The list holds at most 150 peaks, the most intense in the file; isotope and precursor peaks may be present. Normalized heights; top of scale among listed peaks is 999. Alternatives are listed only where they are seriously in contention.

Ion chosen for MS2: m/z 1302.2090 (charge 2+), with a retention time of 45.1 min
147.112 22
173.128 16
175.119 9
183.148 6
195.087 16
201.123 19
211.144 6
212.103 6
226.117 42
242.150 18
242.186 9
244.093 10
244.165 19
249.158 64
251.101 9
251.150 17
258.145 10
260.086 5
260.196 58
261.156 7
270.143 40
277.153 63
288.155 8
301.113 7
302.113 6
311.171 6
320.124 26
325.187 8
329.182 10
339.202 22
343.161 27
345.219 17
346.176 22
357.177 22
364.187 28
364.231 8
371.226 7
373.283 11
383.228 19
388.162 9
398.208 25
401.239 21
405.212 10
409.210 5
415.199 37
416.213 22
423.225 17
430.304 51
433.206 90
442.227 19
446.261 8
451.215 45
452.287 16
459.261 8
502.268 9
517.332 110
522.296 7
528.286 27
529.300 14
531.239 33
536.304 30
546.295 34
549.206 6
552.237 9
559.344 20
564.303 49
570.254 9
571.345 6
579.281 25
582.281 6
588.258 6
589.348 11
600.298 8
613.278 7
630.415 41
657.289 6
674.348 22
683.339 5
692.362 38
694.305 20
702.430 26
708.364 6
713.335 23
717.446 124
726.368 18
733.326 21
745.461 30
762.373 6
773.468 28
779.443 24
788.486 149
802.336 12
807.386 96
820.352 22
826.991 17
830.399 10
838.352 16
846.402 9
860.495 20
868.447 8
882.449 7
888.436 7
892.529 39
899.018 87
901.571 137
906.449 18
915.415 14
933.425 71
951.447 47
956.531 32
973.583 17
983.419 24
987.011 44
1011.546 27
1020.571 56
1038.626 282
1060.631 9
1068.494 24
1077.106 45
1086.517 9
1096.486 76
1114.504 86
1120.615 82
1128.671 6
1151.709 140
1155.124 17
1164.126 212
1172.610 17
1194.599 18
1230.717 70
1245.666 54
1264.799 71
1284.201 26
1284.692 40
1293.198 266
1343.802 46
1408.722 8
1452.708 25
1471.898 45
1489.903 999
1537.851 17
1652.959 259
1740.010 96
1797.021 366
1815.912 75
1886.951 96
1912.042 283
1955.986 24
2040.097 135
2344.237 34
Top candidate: IYSSLQDGSYPQLLHLASLSGILK
Conf.: firm
Lower-ranked matches: none in contention
Mods: none; Matched intensity: 83%; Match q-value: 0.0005; Observed mass: 2602.403 Da; Residues whose order the peaks leave open: P11-Q12
Peak assignments: 147.112 y1, 173.128 internal-SL-CO, 201.123 internal-SL, 226.117 internal-PQ, 242.150 internal-LQ, 242.186 y2-H2O, 244.093 internal-QD, 249.158 a2, 251.101 internal-YS, 251.150 internal-LH, 258.145 internal-LSG, 260.086 internal-DGS, 260.196 y2, 270.143 internal-SSL-H2O, 277.153 b2, 288.155 internal-SSL, 301.113 internal-QDG, 311.171 internal-SLQ-H2O, 329.182 internal-SLQ, 339.202 internal-PQL, 346.176 b3-H2O, 357.177 internal-LQD, 364.187 b3, 364.231 internal-LLH, 371.226 internal-LSGI, 373.283 y3, 416.213 internal-SSLQ, 423.225 a4, 430.304 y4, 433.206 b4-H2O, 451.215 b4, 452.287 internal-PQLL, 502.268 internal-YPQL, 517.332 y5, 536.304 a5, 546.295 b5-H2O, 564.303 b5, 589.348 internal-PQLLH, 630.415 y6, 674.348 b6-H2O, 692.362 b6, 702.430 internal-PQLLHL, 717.446 y7, 745.461 y14^2, 788.486 y8, 807.386 b7, 826.991 y15^2, 846.402 b8-H2O, 899.018 y17^2, 901.571 y9, 933.425 b9-H2O, 951.447 b9, 956.531 y18^2, 1011.546 y19-H2O^2, 1020.571 y19^2, 1038.626 y10, 1077.106 y20^2, 1096.486 b10-H2O, 1114.504 b10, 1120.615 y21^2, 1151.709 y11, 1155.124 y22-H2O^2, 1164.126 y22^2, 1172.610 b22^2, 1245.666 y23^2, 1264.799 y12, 1293.198 p-H2O^2, 1452.708 b13, 1471.898 y14-H2O, 1489.903 y14, 1652.959 y15, 1740.010 y16, 1797.021 y17, 1815.912 b16, 1886.951 b17, 1912.042 y18, 1955.986 b18-H2O, 2040.097 y19, 2344.237 b22

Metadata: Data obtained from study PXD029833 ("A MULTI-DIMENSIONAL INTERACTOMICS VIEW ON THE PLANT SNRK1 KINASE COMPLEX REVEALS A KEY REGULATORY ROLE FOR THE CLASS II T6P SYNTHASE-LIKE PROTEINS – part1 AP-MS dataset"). Sample organism: Arabidopsis thaliana. Cleaved with trypsin.